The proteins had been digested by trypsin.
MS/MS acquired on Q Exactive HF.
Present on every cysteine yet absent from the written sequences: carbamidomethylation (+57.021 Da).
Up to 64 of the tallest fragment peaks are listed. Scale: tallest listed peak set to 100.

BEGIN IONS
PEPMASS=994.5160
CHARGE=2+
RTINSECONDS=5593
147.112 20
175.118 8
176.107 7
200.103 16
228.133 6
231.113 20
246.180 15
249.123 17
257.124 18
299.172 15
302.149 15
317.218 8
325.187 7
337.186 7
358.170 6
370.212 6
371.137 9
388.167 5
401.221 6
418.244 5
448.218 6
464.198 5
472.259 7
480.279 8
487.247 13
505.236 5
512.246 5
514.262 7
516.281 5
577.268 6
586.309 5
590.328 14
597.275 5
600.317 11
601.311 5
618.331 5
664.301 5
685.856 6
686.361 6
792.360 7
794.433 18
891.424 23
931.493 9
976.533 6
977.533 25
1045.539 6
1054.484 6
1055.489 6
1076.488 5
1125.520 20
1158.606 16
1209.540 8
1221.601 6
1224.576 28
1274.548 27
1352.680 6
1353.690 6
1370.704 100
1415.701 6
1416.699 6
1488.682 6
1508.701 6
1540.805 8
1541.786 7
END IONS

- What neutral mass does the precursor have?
  1987.017 Da, from (m/z − 1.00728) × 2.

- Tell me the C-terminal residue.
  K (lysine).

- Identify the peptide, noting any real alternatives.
  FTAQGLPDLNHSQVYAVK
P(correct): 99%

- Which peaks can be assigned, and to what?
  1370.704: y12
147.112: y1
231.113: b2-H2O
257.124: internal AQG
794.433: y7
249.123: b2
1158.606: y10
200.103: internal AQ
299.172: internal QGL
302.149: b3-H2O
246.180: y2
590.328: a6
600.317: b6-H2O
931.493: y8
317.218: y3
1540.805: y14
480.279: y4
514.262: y9-H2O^2
1045.539: y9
686.361: y12^2 M+1
685.856: y12^2
577.268: internal PDLNH
228.133: internal LN
358.170: internal TAQG
448.218: b4
1353.690: y12-NH3
1352.680: y12-H2O
618.331: b6
505.236: b5
664.301: internal PDLNHS